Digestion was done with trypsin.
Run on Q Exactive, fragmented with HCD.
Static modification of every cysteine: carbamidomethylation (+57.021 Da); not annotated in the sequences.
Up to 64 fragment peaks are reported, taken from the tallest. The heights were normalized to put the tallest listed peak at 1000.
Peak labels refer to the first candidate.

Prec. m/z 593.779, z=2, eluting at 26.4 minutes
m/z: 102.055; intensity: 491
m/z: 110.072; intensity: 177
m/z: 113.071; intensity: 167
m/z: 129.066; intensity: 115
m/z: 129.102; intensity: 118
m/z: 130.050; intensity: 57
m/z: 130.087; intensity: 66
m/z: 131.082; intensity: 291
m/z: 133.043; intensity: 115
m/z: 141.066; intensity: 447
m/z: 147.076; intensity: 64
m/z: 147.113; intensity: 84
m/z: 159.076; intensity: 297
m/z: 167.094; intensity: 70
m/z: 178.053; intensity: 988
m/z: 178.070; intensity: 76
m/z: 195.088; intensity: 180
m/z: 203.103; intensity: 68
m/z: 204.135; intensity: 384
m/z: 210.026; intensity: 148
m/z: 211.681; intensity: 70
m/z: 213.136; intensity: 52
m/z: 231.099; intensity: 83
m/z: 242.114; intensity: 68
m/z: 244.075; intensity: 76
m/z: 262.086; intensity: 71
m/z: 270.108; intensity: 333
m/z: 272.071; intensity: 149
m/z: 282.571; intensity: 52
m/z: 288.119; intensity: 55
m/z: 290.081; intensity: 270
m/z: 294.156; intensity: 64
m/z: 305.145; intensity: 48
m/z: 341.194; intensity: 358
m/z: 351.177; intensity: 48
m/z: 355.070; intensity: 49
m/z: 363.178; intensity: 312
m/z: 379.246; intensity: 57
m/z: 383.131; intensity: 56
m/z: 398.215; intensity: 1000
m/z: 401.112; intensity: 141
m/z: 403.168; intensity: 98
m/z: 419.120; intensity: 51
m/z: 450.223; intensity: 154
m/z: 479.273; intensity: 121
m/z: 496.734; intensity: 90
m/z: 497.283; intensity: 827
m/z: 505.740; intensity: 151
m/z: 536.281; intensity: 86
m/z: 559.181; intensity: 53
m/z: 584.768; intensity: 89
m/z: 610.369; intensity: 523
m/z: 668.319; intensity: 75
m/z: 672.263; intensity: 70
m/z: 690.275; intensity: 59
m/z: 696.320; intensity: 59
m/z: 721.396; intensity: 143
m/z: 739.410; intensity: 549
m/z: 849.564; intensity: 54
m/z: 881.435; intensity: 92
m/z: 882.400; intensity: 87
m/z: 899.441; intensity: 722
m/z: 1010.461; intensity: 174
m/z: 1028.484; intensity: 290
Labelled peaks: y1 (147.113), y2 (204.135), y3 (341.194), y4 (398.215), y5 (497.283), y6 (610.369), y7 (739.410), y8 (899.441), y8++ (450.223), y9 (1028.484), b2 (159.076), b3 (288.119), b6 (690.275), y1-H2O (129.102), y1-NH3 (130.087), y7-H2O (721.396), y8-H2O (881.435), y9-H2O++ (505.740), b2-H2O (141.066), b3-H2O (270.108), b5-H2O (559.181), b6-H2O (672.263), a2 (131.082), int GH-CO (167.094), int GH (195.088), int TE-CO (203.103), int TE (231.099), int EC-CO (262.086), int EC-H2O (272.071), int EC (290.081), int VGH (294.156), int VGHG (351.177), int ECE-H2O (401.112), int CEI (403.168), int ECE (419.120), E immonium (102.055), H immonium (110.072), C(cam) immonium (133.043)
Peptide: GTECEIVGHGK (confidence 0.99)
Modified residues: only the fixed ones
Chemical formula: C48H79N15O18S
Theoretical neutral mass: 1185.5448 Da
Share of listed intensity explained: 74%
Backbone bonds with an ion: 9 of 10
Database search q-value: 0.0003
Order taken from the database: G1-T2